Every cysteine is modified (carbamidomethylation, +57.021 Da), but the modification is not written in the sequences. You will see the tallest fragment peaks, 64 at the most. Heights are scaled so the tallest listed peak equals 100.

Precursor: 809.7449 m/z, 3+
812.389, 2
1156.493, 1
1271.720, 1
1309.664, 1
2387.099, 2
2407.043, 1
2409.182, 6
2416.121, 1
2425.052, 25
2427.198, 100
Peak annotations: 1271.720 y12 | 1156.493 b10
ID: NGFIQSLKDDPSVSKEILAEAK + a potassium ion in place of a proton (+37.956 Da) (site open)
Estimated probability: 40%
Could also be: other, 60%
Neutral mass: 2426.213 Da

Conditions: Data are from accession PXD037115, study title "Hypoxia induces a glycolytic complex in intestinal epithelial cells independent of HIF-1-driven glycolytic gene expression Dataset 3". Derived from Homo sapiens. Experimental condition: strain: Caco-2; material: cells. Digestion of the proteins employed trypsin. The instrument in this experiment was Q Exactive. Processing: isotope clusters collapsed and converted to charge 1; other peaks left as measured.